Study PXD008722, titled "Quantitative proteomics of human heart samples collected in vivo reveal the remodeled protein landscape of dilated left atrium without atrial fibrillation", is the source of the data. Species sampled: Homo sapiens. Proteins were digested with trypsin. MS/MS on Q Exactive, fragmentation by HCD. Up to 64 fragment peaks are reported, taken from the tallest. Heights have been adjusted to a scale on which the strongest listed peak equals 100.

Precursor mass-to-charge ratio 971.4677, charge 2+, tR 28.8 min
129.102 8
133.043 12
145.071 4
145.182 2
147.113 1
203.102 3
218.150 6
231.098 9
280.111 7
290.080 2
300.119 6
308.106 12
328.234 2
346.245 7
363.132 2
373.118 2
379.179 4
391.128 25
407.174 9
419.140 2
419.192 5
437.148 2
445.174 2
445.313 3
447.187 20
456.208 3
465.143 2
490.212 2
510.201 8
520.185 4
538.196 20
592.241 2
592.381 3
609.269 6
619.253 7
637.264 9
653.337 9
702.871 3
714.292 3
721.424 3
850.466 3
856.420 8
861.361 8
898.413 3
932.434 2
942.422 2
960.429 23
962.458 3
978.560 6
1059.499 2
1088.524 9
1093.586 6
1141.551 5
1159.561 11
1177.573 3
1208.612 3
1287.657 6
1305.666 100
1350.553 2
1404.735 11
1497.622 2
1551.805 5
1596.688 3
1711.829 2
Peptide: TEC[+57.0215]FVPDDKEEFVKAK
P(correct): 99%
Modifications: carbamidomethylation on C3 | Calculated mass: 1940.9190 Da | Explained intensity: 76% | Backbone bonds with an ion: 14 of 15 | Protein: Myosin-6 (MYH6, P13533) | Residues: 35-50 | Organism: Homo sapiens
Peak annotations: 147.113 y1, 218.150 y2, 346.245 y3, 445.313 y4, 592.381 y5, 721.424 y6, 850.466 y7, 978.560 y8, 1093.586 y9, 1208.612 y10, 1305.666 y11, 653.337 y11^2, 1404.735 y12, 702.871 y12^2, 1551.805 y13, 1711.829 y14, 856.420 y14^2, 231.098 b2, 391.128 b3, 538.196 b4, 637.264 b5, 1350.553 b11, 1497.622 b12, 1596.688 b13, 898.413 b15^2, 129.102 y1-H2O, 328.234 y3-H2O, 1287.657 y11-H2O, 373.118 b3-H2O, 520.185 b4-H2O, 619.253 b5-H2O, 203.102 a2, 363.132 a3, 510.201 a4, 609.269 a5, 962.458 parent-H2O^2, 280.111 int. C[+57.0215]F-CO, 290.080 int. EC[+57.0215], 308.106 int. C[+57.0215]F, 407.174 int. C[+57.0215]FV, 419.140 int. EC[+57.0215]F-H2O, 437.148 int. EC[+57.0215]F, 456.208 int. PDDK, 714.292 int. PDDKEE, 133.043 imm C(cam)